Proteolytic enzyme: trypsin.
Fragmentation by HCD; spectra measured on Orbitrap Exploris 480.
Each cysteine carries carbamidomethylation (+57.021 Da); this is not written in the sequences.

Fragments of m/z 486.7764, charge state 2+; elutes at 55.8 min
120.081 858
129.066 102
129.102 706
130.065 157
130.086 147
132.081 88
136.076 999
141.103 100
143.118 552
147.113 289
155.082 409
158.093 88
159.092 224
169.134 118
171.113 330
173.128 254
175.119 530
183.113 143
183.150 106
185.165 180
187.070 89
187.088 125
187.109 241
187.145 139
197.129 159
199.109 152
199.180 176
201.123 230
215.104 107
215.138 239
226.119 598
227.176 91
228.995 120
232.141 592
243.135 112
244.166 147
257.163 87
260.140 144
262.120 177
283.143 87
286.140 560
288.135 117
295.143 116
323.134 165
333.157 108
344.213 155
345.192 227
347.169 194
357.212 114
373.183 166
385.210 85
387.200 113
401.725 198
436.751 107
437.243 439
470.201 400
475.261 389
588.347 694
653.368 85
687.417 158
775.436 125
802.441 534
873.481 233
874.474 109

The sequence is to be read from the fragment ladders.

The 2+ precursor at m/z 486.7764 corresponds to a neutral mass of 971.538 Da.

y series, read from the C-terminus, beginning at water plus a proton (19.018):
y1 175.119: +156.101 = R
y2 232.141: +57.022 = G
y3 347.169: +115.028 = D
y4 475.261: +128.092 = K
y5 588.347: +113.086 = L/I
y6 687.417: +99.070 = V
y7 802.441: +115.024 = D
y8 873.481: +71.040 = A
How far from the last y ion to MH+? 99.06 = V

b series, reading in from the N-terminus, initial value a proton (1.007):
b2 171.113: +170.106 = a mass that would fit A + V, or G + L/I
b3 286.140: +115.027 = D
b4 385.210: +99.070 = V

We match the spectrum to VADVIKDGR, calculated mass 971.540 Da. The mass differences alone cannot distinguish L from I.

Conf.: 0.99
Fragment ions: {"a2": 143.118, "y1-NH3": 158.093, "b2": 171.113, "y1": 175.119, "y2": 232.141, "b3": 286.140, "y6++": 344.213, "y3": 347.169, "a4": 357.212, "b4": 385.210, "y7++": 401.725, "y8++": 437.243, "y4": 475.261, "y5": 588.347, "y6": 687.417, "y7": 802.441, "y8": 873.481}